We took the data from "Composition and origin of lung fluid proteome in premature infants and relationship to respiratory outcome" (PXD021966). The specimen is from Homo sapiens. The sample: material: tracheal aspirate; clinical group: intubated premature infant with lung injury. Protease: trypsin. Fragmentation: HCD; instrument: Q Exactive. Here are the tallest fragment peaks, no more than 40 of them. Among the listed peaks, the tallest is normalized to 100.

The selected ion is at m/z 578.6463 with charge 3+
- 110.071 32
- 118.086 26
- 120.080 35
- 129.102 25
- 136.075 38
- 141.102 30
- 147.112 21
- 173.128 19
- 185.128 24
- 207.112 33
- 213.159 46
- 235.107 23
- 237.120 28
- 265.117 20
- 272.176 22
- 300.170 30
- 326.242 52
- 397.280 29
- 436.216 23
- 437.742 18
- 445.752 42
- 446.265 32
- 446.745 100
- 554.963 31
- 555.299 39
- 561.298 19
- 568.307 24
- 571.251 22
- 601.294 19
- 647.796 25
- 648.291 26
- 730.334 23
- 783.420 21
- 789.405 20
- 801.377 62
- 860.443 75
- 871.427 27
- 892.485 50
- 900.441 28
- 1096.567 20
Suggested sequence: APNNLKPVVAEFYGSK
P(correct): 90%
Competing matches: nothing close
Mods: none | Calculated monoisotopic mass: 1732.9148 Da | Precursor error: +1.3 ppm | Matched intensity: 33% | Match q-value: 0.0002 | From protein: Serotransferrin (TF, P02787) | Residues: 92-107 | Organism: Homo sapiens | Observed mass: 1732.917 Da | Residues the ladder does not order: N3-K6, P7-V8, F12-S15
Ions assigned:
120.080: immonium F
129.102: y1-H2O
136.075: immonium Y
141.102: a2
147.112: y1
436.216: y4-H2O
554.963: y15(3+)
555.299: y15(3+) iso1
601.294: y5
730.334: y6
783.420: y14(2+)
801.377: y7
900.441: y8
1096.567: y10